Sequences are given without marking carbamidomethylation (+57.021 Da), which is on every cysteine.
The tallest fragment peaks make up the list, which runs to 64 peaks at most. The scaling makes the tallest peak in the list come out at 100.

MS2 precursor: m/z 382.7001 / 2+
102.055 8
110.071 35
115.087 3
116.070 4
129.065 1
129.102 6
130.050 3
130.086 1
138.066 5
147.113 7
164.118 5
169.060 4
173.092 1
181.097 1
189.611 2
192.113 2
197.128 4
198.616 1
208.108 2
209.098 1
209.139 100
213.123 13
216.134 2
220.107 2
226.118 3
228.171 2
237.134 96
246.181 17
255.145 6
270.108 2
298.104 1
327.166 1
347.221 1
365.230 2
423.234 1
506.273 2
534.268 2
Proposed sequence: QPTPQPP
Match probability: 0.30
Precursor neutral mass: 763.386 Da
Ions assigned: y1 at 116.070 | b2-H2O at 208.108 | y2 at 213.123 | b2 at 226.118 | b3 at 327.166 | b5-H2O at 534.268

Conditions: The protease used was trypsin. Instrument: Orbitrap Exploris 240, HCD.